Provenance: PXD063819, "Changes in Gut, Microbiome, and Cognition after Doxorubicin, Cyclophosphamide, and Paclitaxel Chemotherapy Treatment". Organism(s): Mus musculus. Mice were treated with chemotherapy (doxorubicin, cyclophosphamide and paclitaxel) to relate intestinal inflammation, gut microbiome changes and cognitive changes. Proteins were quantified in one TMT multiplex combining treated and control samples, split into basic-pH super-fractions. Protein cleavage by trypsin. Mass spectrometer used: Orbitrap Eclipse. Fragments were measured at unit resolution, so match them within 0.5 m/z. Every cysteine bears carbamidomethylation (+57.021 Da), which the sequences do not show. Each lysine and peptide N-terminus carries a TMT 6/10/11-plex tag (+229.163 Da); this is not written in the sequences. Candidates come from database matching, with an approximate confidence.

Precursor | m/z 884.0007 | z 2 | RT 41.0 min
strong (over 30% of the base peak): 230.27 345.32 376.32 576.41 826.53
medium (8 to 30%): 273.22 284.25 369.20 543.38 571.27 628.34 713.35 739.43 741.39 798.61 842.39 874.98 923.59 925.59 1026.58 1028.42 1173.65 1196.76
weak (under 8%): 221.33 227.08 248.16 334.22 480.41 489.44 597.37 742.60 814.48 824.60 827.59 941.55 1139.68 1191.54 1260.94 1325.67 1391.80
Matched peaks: {"376.32": "y1 +K", "489.44": "y2 +L", "576.41": "y3 +S", "739.43": "y4 +Y", "826.53": "y5 +S", "925.59": "y6 +V", "1026.58": "y7 +T", "1139.68": "y8 +L", "1196.76": "y9 +G", "1325.67": "y10 +E", "345.32": "b1 +D", "571.27": "b3 +PE", "628.34": "b4 +G", "741.39": "b5 +L", "842.39": "b6 +T", "941.55": "b7 +V", "1028.42": "b8 +S", "1191.54": "b9 +Y", "1391.80": "b11 +SL", "824.60": "b6-H2O", "923.59": "b7-H2O", "1173.65": "b9-H2O", "543.38": "a3", "713.35": "a5", "814.48": "a6", "874.98": "parent-H2O++", "827.59": "y5 M+1"}
Top candidate: DPEGLTVSYSLK
Confidence: very high
Chemical formula: C74[13C]8H133N15[15N]2O25
Calculated mass: 1765.9868 Da
Precursor error: +0.0 ppm
Cleavages seen: 11 of 11
Protein match: Cadherin-17 (Cdh17, Q9R100)
Protein's organism: Mus musculus